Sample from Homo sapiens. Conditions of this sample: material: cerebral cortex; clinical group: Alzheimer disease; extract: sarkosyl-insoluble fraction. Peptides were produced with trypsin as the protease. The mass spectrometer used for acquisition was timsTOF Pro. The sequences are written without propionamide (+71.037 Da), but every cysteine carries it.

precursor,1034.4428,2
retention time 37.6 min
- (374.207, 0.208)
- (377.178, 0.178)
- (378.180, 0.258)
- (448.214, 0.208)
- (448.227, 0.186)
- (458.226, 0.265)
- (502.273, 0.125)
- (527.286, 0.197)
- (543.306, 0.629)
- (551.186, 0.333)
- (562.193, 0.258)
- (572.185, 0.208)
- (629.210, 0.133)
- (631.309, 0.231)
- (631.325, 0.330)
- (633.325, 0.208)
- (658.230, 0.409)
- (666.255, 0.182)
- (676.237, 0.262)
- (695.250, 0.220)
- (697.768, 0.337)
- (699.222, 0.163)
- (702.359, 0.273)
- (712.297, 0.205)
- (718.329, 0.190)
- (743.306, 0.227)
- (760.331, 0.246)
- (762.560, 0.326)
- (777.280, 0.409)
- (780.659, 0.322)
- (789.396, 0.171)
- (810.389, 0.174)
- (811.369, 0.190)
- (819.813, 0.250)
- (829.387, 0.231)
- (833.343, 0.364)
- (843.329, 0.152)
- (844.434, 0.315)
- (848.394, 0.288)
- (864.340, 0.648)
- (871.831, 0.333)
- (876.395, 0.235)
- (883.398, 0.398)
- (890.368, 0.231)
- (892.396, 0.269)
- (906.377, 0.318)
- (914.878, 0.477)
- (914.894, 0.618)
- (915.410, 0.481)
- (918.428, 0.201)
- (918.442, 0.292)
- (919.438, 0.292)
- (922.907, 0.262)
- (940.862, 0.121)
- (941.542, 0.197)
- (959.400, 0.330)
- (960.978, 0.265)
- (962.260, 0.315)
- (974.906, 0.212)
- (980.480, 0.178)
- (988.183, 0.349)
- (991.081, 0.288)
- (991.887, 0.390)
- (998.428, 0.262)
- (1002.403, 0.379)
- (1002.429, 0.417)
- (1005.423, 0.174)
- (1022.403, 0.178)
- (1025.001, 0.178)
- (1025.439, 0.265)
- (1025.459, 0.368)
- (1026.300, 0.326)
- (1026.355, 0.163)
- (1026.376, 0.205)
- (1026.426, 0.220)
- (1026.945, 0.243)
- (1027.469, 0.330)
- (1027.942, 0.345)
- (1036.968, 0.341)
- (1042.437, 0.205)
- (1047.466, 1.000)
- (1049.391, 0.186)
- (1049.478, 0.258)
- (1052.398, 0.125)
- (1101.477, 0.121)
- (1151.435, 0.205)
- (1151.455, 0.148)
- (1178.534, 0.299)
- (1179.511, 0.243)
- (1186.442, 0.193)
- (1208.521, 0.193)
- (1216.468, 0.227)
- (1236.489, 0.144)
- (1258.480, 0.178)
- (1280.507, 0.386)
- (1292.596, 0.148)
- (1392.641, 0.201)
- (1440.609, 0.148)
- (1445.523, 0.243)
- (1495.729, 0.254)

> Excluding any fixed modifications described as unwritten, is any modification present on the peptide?
No modification to report.

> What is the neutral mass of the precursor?
(m/z − 1.00728) × 2 = 2066.871 Da.

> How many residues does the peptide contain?
Peptide length = 18 residues.

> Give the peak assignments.
y3 +AQR = 374.207; y4 +Q = 502.273; y5 +E = 631.309; y6 +A = 702.359; y7 +S = 789.396; y8 +E = 918.428; y9 +E = 1047.466; y10 +M = 1178.534; y12 +TL = 1392.641; b5 = 562.193; b6 +N = 676.237; b7 +T = 777.280; b8 +L = 890.368; b6-H2O = 658.230; parent-H2O^2 = 1025.439

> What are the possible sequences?
SCGDQNTLMEESAEQAQR [99%]